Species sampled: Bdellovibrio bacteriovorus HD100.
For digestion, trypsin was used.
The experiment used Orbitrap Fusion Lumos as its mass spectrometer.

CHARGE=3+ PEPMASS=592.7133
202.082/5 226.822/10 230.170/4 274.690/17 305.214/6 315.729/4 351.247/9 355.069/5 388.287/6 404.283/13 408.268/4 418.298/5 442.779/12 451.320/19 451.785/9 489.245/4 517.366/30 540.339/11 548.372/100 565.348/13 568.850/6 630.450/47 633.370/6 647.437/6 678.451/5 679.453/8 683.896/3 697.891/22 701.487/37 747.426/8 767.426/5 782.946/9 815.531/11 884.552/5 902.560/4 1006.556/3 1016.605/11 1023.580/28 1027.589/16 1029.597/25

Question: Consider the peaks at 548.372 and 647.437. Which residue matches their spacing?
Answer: The difference is 99.065, which corresponds to valine (V), residue mass 99.068.

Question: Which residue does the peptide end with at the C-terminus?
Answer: K, lysine.

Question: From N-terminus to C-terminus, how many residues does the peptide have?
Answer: A total of 11 residues.

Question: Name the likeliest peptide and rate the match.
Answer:
1. [TMTpro]-VLLANSNLVPK[TMTpro]	0.99

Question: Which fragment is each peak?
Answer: {"202.082": "int(NS)", "274.690": "y2 2+", "305.214": "cleaved tag", "404.283": "b1", "451.320": "y1", "517.366": "b2", "548.372": "y2", "630.450": "b3", "647.437": "y3", "701.487": "b4", "815.531": "b5", "884.552": "b6-H2O", "902.560": "b6", "1016.605": "b7"}